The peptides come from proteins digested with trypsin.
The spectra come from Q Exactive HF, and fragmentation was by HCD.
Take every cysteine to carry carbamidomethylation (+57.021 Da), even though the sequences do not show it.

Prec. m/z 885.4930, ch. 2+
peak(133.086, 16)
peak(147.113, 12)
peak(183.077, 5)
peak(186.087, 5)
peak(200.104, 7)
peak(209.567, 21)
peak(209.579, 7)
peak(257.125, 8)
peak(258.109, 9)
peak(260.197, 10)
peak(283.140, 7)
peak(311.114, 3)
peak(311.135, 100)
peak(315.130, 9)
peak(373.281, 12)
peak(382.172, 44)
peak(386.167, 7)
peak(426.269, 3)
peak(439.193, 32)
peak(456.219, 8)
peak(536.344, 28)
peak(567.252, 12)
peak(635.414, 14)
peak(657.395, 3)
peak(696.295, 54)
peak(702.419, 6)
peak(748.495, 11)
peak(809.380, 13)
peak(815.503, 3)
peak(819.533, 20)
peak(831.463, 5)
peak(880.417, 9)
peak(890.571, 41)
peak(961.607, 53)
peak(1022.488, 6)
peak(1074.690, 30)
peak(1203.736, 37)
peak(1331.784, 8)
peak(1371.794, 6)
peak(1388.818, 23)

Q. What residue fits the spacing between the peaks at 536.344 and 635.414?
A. The gap is 99.070, which matches valine (V), residue mass 99.068.

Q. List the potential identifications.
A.
#1 [Gln->pyro-Glu]-QAQAGQELAAALVYLLK | 99%

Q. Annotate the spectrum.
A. [(147.113, "y1"), (183.077, "b2"), (186.087, "internal-GQ"), (200.104, "internal-AQ"), (257.125, "internal-QAG"), (258.109, "internal-QE"), (260.197, "y2"), (283.140, "a3"), (311.135, "b3"), (315.130, "internal-GQE"), (373.281, "y3"), (382.172, "b4"), (386.167, "internal-AGQE"), (439.193, "b5"), (536.344, "y4"), (567.252, "b6"), (635.414, "y5"), (657.395, "y12-H2O++"), (696.295, "b7"), (748.495, "y6"), (809.380, "b8"), (819.533, "y7"), (880.417, "b9"), (890.571, "y8"), (961.607, "y9"), (1022.488, "b11"), (1074.690, "y10"), (1203.736, "y11"), (1331.784, "y12"), (1371.794, "y13-NH3"), (1388.818, "y13")]

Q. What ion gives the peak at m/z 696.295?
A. At m/z 696.295: b7, corresponding to the first 7 residues (QAQAGQE), charge 1+.